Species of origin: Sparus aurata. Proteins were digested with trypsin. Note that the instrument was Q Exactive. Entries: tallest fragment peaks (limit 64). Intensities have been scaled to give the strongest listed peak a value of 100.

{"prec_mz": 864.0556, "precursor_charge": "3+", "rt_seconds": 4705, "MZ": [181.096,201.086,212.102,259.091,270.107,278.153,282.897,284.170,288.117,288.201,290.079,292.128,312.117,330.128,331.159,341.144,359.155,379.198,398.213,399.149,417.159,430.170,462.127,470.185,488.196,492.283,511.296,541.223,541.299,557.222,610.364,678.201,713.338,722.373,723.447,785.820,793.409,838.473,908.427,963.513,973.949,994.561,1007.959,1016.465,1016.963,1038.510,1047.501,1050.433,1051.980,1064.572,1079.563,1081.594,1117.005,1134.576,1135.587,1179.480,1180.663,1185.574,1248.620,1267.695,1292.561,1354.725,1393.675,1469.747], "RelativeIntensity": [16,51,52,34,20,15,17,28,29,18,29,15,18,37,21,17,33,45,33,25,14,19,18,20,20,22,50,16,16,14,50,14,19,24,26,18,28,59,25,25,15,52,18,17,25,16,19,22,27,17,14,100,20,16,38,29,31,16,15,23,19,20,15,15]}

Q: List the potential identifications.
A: ASAEEASEGC(+57.02)EDSSVSGVDIVLNHK
Match confidence: 99%
Not ruled out: none

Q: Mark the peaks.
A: internal-AE 201.086, b3-H2O 212.102, internal-EE 259.091, internal-SAE-H2O 270.107, y2 284.170, internal-SAE 288.117, internal-C(+57.02)E 290.079, internal-AEE-H2O 312.117, internal-AEE 330.128, a4 331.159, b4-H2O 341.144, b4 359.155, y3 398.213, internal-SAEE 417.159, internal-GC(+57.02)ED 462.127, b5-H2O 470.185, b5 488.196, y4 511.296, b6-H2O 541.223, y10(2+) 541.299, y5 610.364, y6 723.447, y7 838.473, y17(2+) 908.427, y9 994.561, y19-NH3(2+) 1007.959, y19(2+) 1016.465, y19(2+) isotope 1016.963, y20(2+) 1051.980, y10-NH3 1064.572, y10 1081.594, y11 1180.663, y12 1267.695, y13 1354.725, y14 1469.747